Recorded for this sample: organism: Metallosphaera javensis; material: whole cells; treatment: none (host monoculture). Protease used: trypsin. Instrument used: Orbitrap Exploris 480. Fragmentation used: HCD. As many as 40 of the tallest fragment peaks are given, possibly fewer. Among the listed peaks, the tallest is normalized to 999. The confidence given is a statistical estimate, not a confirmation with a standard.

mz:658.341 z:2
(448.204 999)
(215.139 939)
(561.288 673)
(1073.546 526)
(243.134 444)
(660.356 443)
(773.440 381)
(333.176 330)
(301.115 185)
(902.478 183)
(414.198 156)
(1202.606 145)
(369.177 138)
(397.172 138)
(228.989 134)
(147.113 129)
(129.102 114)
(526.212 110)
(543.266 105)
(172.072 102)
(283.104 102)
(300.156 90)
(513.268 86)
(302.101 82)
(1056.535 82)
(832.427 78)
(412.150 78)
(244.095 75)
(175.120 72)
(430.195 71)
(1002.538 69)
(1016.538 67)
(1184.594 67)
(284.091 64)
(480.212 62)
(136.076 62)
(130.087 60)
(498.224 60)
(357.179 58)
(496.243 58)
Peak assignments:
y1+	147.113
y3+	333.176
y4+	448.204
y5+	561.288
y6+	660.356
y7+	773.440
y8+	902.478
y10+	1073.546
b2+	243.134
b3+	300.156
b4+	414.198
y1-H2O+	129.102
y1-NH3+	130.087
y4-H2O+	430.195
b4-NH3+	397.172
b5-NH3+	526.212
a2+	215.139
GN internal	172.072
NE internal	244.095
EGN-H2O internal	283.104
EGN internal	301.115
N[Deamidated]GE internal	302.101
NEL internal	357.179
Best candidate: LEGNELVIN[Deamidated]GEK - 99%
Modifications: deamidation on N9
Intensity explained: 82%
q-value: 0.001